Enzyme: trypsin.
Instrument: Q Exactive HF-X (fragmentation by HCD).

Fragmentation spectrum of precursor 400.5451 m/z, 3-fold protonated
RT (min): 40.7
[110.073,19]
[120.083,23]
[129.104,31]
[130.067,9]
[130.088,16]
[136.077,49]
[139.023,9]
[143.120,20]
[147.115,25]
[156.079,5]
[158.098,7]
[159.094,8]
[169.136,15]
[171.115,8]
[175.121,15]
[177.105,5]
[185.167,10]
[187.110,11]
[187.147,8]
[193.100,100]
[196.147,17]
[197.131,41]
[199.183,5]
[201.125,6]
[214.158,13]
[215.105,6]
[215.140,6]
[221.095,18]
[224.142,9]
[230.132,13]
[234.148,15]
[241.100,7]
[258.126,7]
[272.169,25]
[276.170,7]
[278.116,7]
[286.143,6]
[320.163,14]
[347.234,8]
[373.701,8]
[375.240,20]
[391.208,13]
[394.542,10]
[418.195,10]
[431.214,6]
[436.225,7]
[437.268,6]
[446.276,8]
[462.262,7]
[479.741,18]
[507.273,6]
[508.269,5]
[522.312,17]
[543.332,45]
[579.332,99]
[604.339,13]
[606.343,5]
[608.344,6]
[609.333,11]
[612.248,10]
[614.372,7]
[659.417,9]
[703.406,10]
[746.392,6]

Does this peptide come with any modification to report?
The answer is no.

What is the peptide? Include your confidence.
1. QLPDHFDISK (prob. 0.99)

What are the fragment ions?
mz,ion
110.07,H immonium
120.08,F immonium
129.10,y1-18
130.09,y1-17
147.12,y1
214.16,a2
224.14,b2-18
234.15,y2
320.16,y8^3
347.23,y3
373.70,y6^2
394.54,precursor-18^3
418.20,b7-18^2
431.21,y7^2
436.23,b4-18
462.26,y4
479.74,y8^2
609.33,y5
612.25,PDHFD internal
746.39,y6
Apparently also in the isolation window: GYGFVTR (2+, m/z 400.21): y1 175.12, b2 221.10, y2 276.17, b3 278.12, y3 375.24, y4 522.31, y5 579.33